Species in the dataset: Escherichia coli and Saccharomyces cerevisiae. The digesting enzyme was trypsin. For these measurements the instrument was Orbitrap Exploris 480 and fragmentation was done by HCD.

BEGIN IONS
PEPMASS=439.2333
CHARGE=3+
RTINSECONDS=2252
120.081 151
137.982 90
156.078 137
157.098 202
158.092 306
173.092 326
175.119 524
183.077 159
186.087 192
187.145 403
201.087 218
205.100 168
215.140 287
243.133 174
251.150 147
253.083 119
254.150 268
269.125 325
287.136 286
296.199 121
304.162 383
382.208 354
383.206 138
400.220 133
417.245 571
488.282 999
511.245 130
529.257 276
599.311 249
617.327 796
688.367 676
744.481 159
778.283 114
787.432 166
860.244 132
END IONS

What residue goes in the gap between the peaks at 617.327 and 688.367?
Spacing 71.040 -> alanine (A), residue mass 71.037.

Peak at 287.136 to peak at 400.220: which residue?
They sit 113.084 apart, and that matches leucine or isoleucine (L/I) (residue mass 113.084).

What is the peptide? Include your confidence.
NATLEVAEALER
Reliability: near certain, 99%

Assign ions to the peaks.
- a2+, 158.092
- internal AT, 173.092
- y1+, 175.119
- internal AE-H2O, 183.077
- b2+, 186.087
- internal TL-CO, 187.145
- internal AE, 201.087
- internal TL, 215.140
- internal LE, 243.133
- b3-H2O+, 269.125
- b3+, 287.136
- y2+, 304.162
- b4-H2O+, 382.208
- b4+, 400.220
- y3+, 417.245
- y4+, 488.282
- b5+, 529.257
- y5-H2O+, 599.311
- y5+, 617.327
- y6+, 688.367
- y7+, 787.432

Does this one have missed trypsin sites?
The peptide contains none.

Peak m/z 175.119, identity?
Assignment for m/z 175.119: y1+, i.e. the last residue (R), charge 1+.

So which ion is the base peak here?
m/z 488.282 is assigned as y4+, that is, the last 4 residues (ALER), charge 1+.

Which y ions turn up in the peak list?
y1, y2, y3, y4, y5, y6 and y7.